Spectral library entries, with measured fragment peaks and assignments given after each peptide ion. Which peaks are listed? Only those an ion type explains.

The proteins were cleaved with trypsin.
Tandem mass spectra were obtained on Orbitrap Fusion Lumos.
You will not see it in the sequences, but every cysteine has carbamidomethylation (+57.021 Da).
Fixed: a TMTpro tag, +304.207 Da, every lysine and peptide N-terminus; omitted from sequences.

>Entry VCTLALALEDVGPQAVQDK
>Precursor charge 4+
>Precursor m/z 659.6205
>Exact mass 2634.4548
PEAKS
157.1332, 6 "internal LA-CO" / 185.1280, 11 "internal LA" /
226.1183, 16 "internal PQ" / 226.1629, 4 "y1²⁺" /
243.1331, 5 "internal LE" / 283.1396, 12 "internal GPQ" /
297.1545, 12 "internal PQA" / 305.2138, 8 "whole tag" /
338.7007, 10 "y3-H2O²⁺" / 354.1760, 13 "internal GPQA" /
358.1593, 11 "internal LED" / 404.2820, 11 "b1" /
429.1992, 6 "internal ALED" / 451.3191, 54 "y1" /
545.3128, 15 "y7²⁺" / 564.3128, 12 "b2" /
566.3461, 61 "y2" / 573.8236, 6 "y8²⁺" /
647.3494, 21 "b3-H2O" / 665.3598, 70 "b3" /
676.3922, 8 "y3-H2O" / 677.3775, 21 "y3-NH3" /
694.4042, 80 "y3" / 750.4506, 4 "a4" /
760.4332, 5 "b4-H2O" / 775.4651, 2 "y4-H2O" /
778.4440, 32 "b4" / 793.4726, 30 "y4" /
821.4883, 3 "a5" / 847.4860, 2 "y5-NH3" /
849.4802, 100 "b5" / 864.5085, 19 "y5" /
962.5652, 21 "b6" / 974.5599, 2 "y6-H2O" /
975.5463, 3 "y6-NH3" / 992.5684, 2 "y6" /
993.5706, 2 "y6 13C" / 1033.5990, 17 "b7" /
1089.6185, 6 "y7" / 1146.6458, 9 "y8" /
1390.7557, 3 "b10"
Confidence: 0.99

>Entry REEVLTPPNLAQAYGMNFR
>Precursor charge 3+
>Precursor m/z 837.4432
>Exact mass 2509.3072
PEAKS
305.2146, 12 "whole tag" / 309.1554, 18 "internal PPN" /
325.1865, 13 "internal PNL" / 360.2044, 14 "b3²⁺" /
409.7389, 16 "b4²⁺" / 466.2804, 16 "b5²⁺" /
507.8004, 30 "b6-H2O²⁺" / 516.8038, 34 "b6²⁺" /
556.3242, 20 "b7-H2O²⁺" / 565.3297, 25 "b7²⁺" /
624.2910, 29 "y5" / 670.8790, 60 "b9²⁺" /
719.3963, 14 "b3" / 727.4223, 45 "b10²⁺" /
731.3512, 13 "y13-NH3²⁺" / 739.8620, 100 "y13²⁺" /
762.9382, 23 "b11²⁺" / 787.3492, 38 "y6" /
801.4445, 11 "b4-NH3" / 818.4745, 12 "b4" /
826.9730, 12 "b12²⁺" / 858.3920, 61 "y7" /
903.5597, 10 "a5" / 931.5532, 26 "b5" /
986.4517, 59 "y8" / 1004.6006, 41 "a6" /
1014.5911, 22 "b6-H2O" / 1032.5986, 60 "b6" /
1057.4851, 68 "y9" / 1170.5758, 23 "y10" /
1284.6051, 21 "y11" / 1340.7559, 13 "b9" /
1381.6685, 60 "y12" / 1478.7181, 42 "y13"
Confidence: 0.99

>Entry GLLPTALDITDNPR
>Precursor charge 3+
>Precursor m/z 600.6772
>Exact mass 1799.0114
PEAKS
171.1123, 4 "internal PT-CO" / 175.1184, 3 "y1" /
181.0966, 13 "internal PT-H2O" / 199.1075, 4 "internal PT" /
201.1226, 3 "internal LD-CO" / 229.1170, 2 "internal LD" /
252.1336, 5 "internal PTA-H2O" / 255.1443, 9 "y2-NH3" /
270.1440, 3 "internal PTA" / 272.1708, 9 "y2" /
300.1544, 2 "internal ALD" / 305.2128, 3 "whole tag" /
362.2347, 8 "b1" / 369.1868, 5 "y3-NH3" /
386.2133, 22 "y3" / 447.3237, 7 "a2" /
475.3184, 46 "b2" / 498.2543, 6 "internal PTALD" /
501.2397, 11 "y4" / 560.4077, 9 "a3" /
588.4021, 100 "b3" / 602.2870, 29 "y5" /
715.3707, 27 "y6" / 768.4911, 10 "b5-H2O" /
786.5016, 8 "b5" / 813.3718, 2 "y7-NH3" /
829.5472, 1 "a6" / 830.3969, 40 "y7" /
839.5292, 3 "b6-H2O" / 857.5388, 9 "b6" /
943.4807, 13 "y8" / 1014.5180, 8 "y9" /
1085.6462, 3 "b8" / 1115.5643, 5 "y10" /
1194.6089, 2 "y11-H2O" / 1212.6136, 3 "y11"
Confidence: 0.99

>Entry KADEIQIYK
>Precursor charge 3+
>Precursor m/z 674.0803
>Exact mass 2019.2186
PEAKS
305.2144, 11 "whole tag" / 369.2621, 7 "b1²⁺" /
451.3199, 45 "y1" / 462.2937, 49 "b3²⁺" /
526.8149, 66 "b4²⁺" / 583.3566, 47 "b5²⁺" /
614.3829, 69 "y2" / 647.3857, 100 "b6²⁺" /
668.4066, 8 "precursor-NH3³⁺" / 703.9280, 31 "b7²⁺" /
727.4667, 35 "y3" / 737.5170, 5 "b1" /
785.4609, 11 "b8²⁺" / 838.4982, 9 "y4-NH3" /
855.5241, 24 "y4" / 968.6100, 11 "y5" /
1052.6234, 11 "b4" / 1097.6498, 14 "y6" /
1165.7135, 6 "b5" / 1212.6780, 4 "y7" /
1283.7124, 7 "y8" / 1293.7672, 11 "b6" /
1406.8481, 9 "b7"
Confidence: 0.99

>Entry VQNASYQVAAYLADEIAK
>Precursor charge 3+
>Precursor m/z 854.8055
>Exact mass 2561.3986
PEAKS
136.0751, 16 "imm(Y)" / 379.1631, 14 "internal SYQ" /
451.3199, 68 "y1" / 522.3548, 100 "y2" /
532.3401, 22 "b2" / 635.4401, 51 "y3" /
717.4194, 42 "b4" / 786.4393, 23 "b5-H2O" /
804.4509, 58 "b5" / 879.5085, 29 "y5" /
949.5076, 16 "b6-H2O" / 950.5483, 22 "y6" /
967.5176, 21 "b6" / 1095.5787, 21 "b7" /
1265.6820, 22 "b9"
Confidence: 0.99